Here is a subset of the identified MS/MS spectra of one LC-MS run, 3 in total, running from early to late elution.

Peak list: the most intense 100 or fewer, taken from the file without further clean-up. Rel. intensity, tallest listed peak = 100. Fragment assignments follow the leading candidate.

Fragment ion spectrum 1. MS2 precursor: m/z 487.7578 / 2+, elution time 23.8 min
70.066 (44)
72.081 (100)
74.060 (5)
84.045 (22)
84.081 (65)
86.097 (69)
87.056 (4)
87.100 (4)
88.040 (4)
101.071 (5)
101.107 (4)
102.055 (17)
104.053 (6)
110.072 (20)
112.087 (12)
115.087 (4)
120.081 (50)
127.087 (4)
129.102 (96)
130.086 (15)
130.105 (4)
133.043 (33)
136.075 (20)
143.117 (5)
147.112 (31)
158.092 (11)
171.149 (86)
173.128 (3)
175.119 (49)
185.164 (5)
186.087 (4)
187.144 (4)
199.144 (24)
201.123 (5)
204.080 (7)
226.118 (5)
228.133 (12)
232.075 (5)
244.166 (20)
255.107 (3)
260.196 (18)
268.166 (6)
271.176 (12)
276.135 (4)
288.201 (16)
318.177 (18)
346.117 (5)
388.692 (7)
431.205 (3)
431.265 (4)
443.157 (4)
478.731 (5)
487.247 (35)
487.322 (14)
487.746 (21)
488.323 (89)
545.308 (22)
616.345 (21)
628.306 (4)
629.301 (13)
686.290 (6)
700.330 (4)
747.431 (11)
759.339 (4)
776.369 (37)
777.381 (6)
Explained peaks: 147.112: y1 +K, 318.177: y3 +GN, 431.265: y4 +L, 545.308: y6 +GG, 616.345: y7 +A, 776.369: y8 +C(cam), 388.692: y8 2+, 199.144: b2 +VV, 129.102: y1-H2O, 130.086: y1-NH3, 759.339: y8-NH3, 171.149: a2, 186.087: int. AGG, 228.133: int. GGL, 346.117: int. C(cam)AGG, 72.081: imm(V), 84.081: imm(K-NH3), 86.097: imm(L/I), 87.056: imm(N), 101.107: imm(K), 133.043: imm(C(cam)), 87.100: imm(L/I) isotope, 130.105: y1-H2O isotope
Call: VVC(cam)AGGLGNK (0.99)

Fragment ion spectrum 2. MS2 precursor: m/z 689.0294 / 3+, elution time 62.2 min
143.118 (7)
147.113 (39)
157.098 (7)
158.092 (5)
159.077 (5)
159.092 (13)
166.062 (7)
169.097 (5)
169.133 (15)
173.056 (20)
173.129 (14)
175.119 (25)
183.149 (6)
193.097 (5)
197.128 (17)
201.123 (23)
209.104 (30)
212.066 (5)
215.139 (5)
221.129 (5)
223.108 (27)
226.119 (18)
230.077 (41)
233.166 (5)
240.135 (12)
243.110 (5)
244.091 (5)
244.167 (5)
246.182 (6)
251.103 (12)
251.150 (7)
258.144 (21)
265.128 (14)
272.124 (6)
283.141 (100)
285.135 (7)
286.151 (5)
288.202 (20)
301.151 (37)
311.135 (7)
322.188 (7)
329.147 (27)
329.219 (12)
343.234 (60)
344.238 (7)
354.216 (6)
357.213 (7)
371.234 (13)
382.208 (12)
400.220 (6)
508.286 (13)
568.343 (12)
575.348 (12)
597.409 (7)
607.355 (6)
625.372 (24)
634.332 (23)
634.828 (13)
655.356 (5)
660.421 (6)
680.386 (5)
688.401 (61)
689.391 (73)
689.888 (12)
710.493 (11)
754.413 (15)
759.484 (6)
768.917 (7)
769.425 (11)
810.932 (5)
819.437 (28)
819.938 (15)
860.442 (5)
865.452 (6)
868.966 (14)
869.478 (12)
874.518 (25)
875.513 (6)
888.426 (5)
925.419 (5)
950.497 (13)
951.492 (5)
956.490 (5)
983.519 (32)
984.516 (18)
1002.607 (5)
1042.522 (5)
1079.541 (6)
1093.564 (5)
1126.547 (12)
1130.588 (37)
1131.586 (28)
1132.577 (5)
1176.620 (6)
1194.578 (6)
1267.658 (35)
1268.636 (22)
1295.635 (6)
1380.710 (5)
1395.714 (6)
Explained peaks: 147.113: y1 +K, 246.182: y2 +V, 343.234: y3 +P, 568.343: y6 +PGA, 625.372: y7 +G, 754.413: y8 +E, 983.519: y10 +TQ, 1130.588: y11 +F, 1267.658: y12 +H, 634.332: y12 2+, 1380.710: y13 +I, 768.917: y15 2+ +GV, 819.437: y16 2+ +T, 868.966: y17 2+ +V, 173.056: b2 +GD, 230.077: b3 +G, 329.147: b4 +V, 865.452: y9-NH3, 810.932: y16-NH3 2+, 212.066: b3-H2O, 311.135: b4-H2O, 301.151: a4, 226.119: int. PGA, 240.135: int. VTG-H2O, 258.144: int. VTG, 272.124: int. DGV, 283.141: int. GPGA, 357.213: int. GVVT, 344.238: y3 isotope, 634.828: y12 2+ isotope, 769.425: y15 2+ isotope, 819.938: y16 2+ isotope, 984.516: y10 isotope, 1131.586: y11 isotope
Call: GDGVVTGVIHFTQEGPGAPVK (0.99)

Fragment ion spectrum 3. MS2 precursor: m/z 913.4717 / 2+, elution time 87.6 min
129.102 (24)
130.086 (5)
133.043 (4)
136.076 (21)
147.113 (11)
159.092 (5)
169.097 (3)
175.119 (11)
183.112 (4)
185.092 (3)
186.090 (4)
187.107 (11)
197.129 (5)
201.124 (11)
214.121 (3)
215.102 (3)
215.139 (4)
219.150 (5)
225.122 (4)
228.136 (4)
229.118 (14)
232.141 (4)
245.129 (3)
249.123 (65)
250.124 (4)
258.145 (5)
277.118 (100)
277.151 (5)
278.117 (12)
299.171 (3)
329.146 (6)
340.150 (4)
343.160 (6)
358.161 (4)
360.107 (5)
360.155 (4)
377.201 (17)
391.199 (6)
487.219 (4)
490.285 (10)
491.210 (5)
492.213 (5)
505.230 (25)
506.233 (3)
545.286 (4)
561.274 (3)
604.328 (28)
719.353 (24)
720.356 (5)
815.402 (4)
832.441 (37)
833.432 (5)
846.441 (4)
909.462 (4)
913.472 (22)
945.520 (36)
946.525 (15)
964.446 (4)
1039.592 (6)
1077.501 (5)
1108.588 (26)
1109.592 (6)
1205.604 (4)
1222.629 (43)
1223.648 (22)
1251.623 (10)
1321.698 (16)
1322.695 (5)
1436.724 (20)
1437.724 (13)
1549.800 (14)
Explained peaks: 147.113: y1 +K, 377.201: y3 +TE, 490.285: y4 +L, 604.328: y5 +N, 719.353: y6 +D, 832.441: y7 +L, 945.520: y8 +L, 1108.588: y9 +Y, 1222.629: y10 +N, 1321.698: y11 +V, 1436.724: y12 +D, 1549.800: y13 +I, 277.118: b2 +FE, 505.230: b4 +ID, 129.102: y1-H2O, 130.086: y1-NH3, 258.145: y2-H2O, 815.402: y7-NH3, 1205.604: y10-NH3, 487.219: b4-H2O, 249.123: a2, 187.107: int. DV-CO, 197.129: int. LT-H2O, 201.124: int. ID-CO, 215.102: int. DV, 215.139: int. LT, 228.136: int. NL, 229.118: int. ID, 329.146: int. DVN, 340.150: int. EID-H2O, 343.160: int. LDN, 358.161: int. EID, 391.199: int. NYL, 136.076: imm(Y), 506.233: b4 isotope, 720.356: y6 isotope, 946.525: y8 isotope, 1109.592: y9 isotope, 1322.695: y11 isotope, 1437.724: y12 isotope
Call: FEIDVNYLLDNLTEK (0.90)

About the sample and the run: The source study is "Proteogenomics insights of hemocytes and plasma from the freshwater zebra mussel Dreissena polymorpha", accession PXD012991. Sample species: Dreissena polymorpha. Digestion: trypsin. These spectra were measured on Q Exactive.